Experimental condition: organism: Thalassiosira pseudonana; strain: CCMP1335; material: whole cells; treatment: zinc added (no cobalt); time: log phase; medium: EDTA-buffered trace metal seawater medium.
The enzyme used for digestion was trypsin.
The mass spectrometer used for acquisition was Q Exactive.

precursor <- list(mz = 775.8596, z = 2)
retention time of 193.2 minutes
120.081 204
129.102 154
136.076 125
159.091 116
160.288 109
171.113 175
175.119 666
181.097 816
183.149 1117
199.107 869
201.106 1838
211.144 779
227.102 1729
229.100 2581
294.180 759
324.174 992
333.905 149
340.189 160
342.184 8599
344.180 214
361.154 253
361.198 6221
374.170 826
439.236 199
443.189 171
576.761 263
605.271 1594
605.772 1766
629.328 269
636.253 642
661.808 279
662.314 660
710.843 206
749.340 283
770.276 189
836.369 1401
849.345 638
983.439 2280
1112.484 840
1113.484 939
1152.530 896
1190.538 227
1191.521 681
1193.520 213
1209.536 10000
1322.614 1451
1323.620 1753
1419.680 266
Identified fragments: 175.119 -> y1, 361.198 -> y2, 636.253 -> y4, 749.340 -> y5, 836.369 -> y6, 983.439 -> y7, 1112.484 -> y8, 1209.536 -> y9, 605.271 -> y9^2+, 1322.614 -> y10, 661.808 -> y10^2+, 1419.680 -> y11, 229.100 -> b2, 342.184 -> b3, 439.236 -> b4, 1191.521 -> y9-H2O, 324.174 -> b3-H2O, 201.106 -> a2, 183.149 -> internal PL-CO, 199.107 -> internal PE-CO, 211.144 -> internal PL, 227.102 -> internal PE, 340.189 -> internal LPE, 361.154 -> internal SIC(cam), 374.170 -> internal PEF, 120.081 -> immonium F, 159.091 -> immonium W, 605.772 -> y9^2+ iso1, 1113.484 -> y8 iso1, 1323.620 -> y10 iso1
Rank 1: MPLPEFSIC(cam)DWR
Certainty: very strong
Mods: carbamidomethylation on C9
Formula: C70H103N17O19S2
Precursor error: -0.7 ppm
Bonds covered: 10 of 11
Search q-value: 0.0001
Precursor neutral mass: 1549.705 Da